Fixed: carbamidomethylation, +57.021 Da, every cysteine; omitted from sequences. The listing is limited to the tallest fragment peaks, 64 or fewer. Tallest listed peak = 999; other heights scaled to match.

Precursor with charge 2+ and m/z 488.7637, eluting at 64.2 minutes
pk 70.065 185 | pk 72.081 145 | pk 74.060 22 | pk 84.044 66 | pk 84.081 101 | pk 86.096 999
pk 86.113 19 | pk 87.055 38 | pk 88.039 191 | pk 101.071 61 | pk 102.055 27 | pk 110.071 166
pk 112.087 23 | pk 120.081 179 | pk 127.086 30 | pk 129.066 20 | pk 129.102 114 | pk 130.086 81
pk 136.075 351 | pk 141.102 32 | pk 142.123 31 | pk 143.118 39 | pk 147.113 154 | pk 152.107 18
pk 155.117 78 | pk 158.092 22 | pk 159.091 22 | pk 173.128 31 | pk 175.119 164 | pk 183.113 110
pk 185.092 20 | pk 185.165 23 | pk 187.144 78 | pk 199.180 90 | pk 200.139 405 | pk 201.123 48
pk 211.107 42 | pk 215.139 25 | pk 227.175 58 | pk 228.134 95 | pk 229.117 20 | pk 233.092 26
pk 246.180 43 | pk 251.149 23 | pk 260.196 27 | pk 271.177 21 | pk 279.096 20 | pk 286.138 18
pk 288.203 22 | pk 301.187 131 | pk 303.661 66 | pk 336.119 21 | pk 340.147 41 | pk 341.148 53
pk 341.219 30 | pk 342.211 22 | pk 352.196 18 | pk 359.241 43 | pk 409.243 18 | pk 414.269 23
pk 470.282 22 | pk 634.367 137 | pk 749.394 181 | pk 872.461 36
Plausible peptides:
#1 NLDFQALR | firm, 98%
PTMs: none
Formula: C43H69N13O13
Monoisotopic mass: 975.5138 Da
Error: -1.0 ppm
Protein's organism: Homo sapiens
Measured neutral mass: 975.513 Da
Assigned peaks: 84.044 [immonium Q-NH3] | 86.096 [immonium L/I] | 87.055 [a1+] | 88.039 [immonium D] | 101.071 [immonium Q] | 112.087 [immonium R-NH3] | 120.081 [immonium F] | 158.092 [y1-NH3+] | 175.119 [y1+] | 200.139 [a2+] | 201.123 [internal LD-CO] | 211.107 [b2-NH3+] | 228.134 [b2+] | 229.117 [internal LD] | 271.177 [y2-NH3+] | 288.203 [y2+] | 342.211 [y3-NH3+] | 359.241 [y3+] | 634.367 [y5+] | 749.394 [y6+]

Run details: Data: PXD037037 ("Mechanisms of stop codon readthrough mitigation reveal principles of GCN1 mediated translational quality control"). Species in the dataset: Caenorhabditis elegans and Homo sapiens. The sample was digested using trypsin. Note that the data were acquired on Q Exactive HF with HCD fragmentation.